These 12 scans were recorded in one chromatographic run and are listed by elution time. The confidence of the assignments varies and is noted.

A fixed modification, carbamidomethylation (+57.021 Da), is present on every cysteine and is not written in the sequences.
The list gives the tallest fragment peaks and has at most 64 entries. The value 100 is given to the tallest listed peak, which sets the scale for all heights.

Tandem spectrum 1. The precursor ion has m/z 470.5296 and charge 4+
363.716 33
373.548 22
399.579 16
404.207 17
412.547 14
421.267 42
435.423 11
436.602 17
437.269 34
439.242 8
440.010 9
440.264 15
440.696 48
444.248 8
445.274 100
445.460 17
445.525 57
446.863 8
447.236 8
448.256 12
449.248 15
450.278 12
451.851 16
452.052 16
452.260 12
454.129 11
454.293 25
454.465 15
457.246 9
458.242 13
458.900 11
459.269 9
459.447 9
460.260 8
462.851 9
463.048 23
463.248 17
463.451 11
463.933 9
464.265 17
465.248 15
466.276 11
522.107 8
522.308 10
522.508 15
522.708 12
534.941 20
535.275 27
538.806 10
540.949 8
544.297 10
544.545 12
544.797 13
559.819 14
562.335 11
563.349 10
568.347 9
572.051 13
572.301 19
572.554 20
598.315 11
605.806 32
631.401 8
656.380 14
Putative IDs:
* IRAVQDAEVRPKARKAA (60%)
Peak identities: 563.349 y10 2+; 399.579 y11 3+ +A; 656.380 y12 2+ +D; 568.347 b5; 466.276 parent-NH3 4+

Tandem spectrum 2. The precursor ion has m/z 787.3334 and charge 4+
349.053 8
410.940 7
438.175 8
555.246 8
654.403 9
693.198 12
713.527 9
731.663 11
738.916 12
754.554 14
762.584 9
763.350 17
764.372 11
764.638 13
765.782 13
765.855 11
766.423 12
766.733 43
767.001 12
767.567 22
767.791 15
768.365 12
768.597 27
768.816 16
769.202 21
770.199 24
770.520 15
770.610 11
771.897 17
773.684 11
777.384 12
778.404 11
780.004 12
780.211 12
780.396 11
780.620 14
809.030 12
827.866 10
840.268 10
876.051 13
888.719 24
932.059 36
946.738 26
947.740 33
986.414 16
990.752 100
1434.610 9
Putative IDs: unidentified

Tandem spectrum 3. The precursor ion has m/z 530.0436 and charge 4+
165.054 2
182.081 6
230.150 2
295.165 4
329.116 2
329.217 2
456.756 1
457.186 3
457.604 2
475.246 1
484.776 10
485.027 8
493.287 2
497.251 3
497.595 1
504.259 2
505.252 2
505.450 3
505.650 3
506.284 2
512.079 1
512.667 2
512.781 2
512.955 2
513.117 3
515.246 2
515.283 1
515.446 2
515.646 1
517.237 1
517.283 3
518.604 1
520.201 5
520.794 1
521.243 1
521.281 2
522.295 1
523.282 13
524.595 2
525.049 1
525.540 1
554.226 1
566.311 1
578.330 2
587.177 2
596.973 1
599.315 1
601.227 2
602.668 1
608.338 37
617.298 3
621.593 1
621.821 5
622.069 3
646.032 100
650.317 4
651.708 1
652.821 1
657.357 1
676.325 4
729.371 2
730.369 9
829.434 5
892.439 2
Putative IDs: not identified

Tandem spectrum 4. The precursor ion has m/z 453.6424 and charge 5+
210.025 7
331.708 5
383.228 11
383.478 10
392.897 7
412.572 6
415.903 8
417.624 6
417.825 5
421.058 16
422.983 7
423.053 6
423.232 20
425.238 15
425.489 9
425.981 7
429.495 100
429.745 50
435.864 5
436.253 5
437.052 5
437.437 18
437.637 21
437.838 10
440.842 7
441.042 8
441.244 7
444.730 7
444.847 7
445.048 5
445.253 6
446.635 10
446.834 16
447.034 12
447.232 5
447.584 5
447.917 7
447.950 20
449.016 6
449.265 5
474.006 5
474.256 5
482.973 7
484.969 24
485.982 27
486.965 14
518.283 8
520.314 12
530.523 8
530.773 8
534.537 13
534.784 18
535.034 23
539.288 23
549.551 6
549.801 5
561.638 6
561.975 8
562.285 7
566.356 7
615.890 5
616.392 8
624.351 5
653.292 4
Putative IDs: not identified

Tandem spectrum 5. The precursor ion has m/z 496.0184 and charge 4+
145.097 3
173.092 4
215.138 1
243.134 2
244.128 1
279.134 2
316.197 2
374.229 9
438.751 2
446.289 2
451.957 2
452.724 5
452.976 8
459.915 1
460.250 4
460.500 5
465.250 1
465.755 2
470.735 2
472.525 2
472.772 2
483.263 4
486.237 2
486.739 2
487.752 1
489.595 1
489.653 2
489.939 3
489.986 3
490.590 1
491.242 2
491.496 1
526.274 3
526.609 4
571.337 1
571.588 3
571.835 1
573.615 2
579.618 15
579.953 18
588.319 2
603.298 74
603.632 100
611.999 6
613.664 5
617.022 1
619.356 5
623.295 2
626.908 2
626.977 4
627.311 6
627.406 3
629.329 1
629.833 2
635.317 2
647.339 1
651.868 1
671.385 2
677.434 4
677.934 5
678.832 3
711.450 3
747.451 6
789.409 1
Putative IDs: no reliable match

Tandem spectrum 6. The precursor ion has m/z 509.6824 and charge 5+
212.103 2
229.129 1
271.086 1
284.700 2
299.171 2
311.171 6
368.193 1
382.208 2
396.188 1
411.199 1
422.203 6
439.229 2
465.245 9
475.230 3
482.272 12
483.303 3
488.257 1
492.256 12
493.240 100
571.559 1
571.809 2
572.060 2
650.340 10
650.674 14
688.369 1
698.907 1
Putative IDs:
* VRQVISGVDLM(ox)RHPKYNKGLAF (50%)
Peak identities: 650.340 y17 3+; 483.303 b4; 650.674 y17 3+ iso1

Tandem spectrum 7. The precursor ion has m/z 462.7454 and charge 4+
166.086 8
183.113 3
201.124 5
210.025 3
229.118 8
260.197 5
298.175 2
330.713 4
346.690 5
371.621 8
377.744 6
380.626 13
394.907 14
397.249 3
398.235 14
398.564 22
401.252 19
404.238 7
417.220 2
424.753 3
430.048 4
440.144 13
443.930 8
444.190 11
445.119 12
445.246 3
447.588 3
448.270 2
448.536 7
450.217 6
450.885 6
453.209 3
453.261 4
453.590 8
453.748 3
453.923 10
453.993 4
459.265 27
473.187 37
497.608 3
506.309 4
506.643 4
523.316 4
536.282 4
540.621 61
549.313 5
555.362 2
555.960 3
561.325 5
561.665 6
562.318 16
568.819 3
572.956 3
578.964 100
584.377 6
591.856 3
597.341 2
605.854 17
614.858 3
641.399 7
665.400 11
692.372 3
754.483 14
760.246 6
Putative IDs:
* LDEDLRISRGDKGNLF (90%)
Modifications: none
Intensity explained: 40%
Residues whose order the peaks leave open: L5-L15
Peak identities: 166.086 y1 +F; 459.265 y12 3+; 497.608 y13 3+ +D; 540.621 y14 3+ +E; 578.964 y15 3+ +D; 229.118 b2 +LD; 473.187 b4 +ED; 201.124 a2

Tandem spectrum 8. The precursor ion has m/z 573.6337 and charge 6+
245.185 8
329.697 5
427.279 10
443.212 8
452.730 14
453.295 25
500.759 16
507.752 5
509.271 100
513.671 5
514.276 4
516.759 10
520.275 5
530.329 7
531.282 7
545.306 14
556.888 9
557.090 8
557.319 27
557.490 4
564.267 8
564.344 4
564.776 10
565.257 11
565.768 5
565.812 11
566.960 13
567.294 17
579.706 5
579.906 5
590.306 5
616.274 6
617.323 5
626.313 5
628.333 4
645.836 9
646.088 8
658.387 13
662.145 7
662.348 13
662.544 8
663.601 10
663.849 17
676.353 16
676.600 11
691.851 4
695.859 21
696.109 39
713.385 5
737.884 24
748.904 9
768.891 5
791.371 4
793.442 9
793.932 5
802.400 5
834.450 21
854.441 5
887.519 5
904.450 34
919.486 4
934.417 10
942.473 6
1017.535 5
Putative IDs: no reliable match

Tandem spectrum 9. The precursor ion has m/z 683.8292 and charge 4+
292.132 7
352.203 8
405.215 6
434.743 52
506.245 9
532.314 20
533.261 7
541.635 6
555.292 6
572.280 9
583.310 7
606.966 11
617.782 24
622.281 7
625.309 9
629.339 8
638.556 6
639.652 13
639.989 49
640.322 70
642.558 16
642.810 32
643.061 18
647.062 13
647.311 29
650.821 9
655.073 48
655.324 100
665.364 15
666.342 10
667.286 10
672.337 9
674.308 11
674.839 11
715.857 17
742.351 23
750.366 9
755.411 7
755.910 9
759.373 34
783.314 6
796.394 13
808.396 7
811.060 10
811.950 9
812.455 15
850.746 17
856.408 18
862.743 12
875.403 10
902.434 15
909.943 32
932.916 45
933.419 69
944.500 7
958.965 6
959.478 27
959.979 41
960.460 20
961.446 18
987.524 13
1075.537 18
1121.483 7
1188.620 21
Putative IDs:
* DYRMGTLIDRFDEHDGPVRGVHF (90%)
Modifications: none
Intensity explained: 36%
Residues whose order the peaks leave open: Y2-D9, R10-D12, E13-H14, P17-H22
Peak identities: 434.743 y8 2+; 625.309 y11 2+ +EHD; 655.073 y22 4+; 533.261 b9 2+; 742.351 b12 2+ +RFD; 875.403 b14 2+ +EH; 932.916 b15 2+ +D; 622.281 b15 3+; 961.446 b16 2+ +G; 856.408 b22 3+; 674.308 y12-NH3 2+; 1075.537 y19-NH3 2+; 655.324 y22 4+ iso1; 933.419 b15 2+ iso1

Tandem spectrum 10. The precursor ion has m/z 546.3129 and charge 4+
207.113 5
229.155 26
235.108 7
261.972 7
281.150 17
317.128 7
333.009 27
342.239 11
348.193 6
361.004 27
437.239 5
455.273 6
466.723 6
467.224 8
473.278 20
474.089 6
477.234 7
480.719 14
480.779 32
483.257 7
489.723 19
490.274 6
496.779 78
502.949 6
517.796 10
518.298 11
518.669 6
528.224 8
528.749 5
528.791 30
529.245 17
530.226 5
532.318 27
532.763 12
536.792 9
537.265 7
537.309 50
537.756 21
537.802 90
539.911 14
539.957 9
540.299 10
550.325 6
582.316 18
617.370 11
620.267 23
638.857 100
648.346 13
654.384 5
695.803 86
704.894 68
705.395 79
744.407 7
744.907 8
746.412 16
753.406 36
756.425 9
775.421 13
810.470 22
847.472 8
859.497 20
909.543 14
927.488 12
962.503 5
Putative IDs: unidentified

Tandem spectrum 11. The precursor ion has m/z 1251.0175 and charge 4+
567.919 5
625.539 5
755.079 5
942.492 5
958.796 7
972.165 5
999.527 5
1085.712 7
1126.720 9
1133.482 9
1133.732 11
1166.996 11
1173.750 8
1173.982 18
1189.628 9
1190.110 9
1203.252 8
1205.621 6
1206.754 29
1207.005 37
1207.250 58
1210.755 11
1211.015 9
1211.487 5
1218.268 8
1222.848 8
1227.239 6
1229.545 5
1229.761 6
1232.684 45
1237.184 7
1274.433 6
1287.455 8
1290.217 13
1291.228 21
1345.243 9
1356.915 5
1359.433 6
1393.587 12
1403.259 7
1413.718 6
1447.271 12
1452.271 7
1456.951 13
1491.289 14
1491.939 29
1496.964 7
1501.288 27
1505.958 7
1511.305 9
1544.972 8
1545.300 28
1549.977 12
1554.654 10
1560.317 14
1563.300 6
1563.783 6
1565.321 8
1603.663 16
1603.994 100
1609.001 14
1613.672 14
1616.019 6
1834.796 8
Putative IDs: no reliable match

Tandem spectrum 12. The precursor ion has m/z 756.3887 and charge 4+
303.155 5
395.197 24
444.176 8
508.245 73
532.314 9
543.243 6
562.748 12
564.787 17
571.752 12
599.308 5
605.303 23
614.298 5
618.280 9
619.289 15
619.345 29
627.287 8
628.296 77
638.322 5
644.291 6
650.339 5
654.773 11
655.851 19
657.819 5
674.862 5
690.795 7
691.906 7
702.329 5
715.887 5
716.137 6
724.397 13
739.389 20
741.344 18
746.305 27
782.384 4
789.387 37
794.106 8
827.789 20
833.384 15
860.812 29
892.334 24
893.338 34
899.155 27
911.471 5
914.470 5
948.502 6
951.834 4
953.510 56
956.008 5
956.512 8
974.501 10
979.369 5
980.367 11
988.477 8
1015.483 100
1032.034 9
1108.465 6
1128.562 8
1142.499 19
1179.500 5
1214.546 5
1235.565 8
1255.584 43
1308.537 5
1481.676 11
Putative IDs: unassigned

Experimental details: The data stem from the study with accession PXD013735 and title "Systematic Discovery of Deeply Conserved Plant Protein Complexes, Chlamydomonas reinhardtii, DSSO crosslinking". In terms of species, the sample is from Chlamydomonas reinhardtii. Co-fractionation and crosslinking mass spectrometry to discover conserved protein complexes in Chlamydomonas reinhardtii. A native cell extract was separated by size exclusion chromatography. Each fraction was crosslinked with DSSO and digested with trypsin or chymotrypsin, and each digest was run twice. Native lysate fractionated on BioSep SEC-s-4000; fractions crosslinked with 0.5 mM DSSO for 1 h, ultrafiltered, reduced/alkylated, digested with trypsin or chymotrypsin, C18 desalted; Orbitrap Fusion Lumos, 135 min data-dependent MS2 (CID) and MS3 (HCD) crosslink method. Recorded for this sample: run type: fraction series; strain: UTEX 90; material: whole-cell native extract; treatment: DSSO crosslinking (0.5 mM, 1 hour); extract: size exclusion chromatography fraction of native extract; fraction: SEC fraction 15. Protease used: chymotrypsin. Spectra from Orbitrap Fusion Lumos, fragmentation method CID.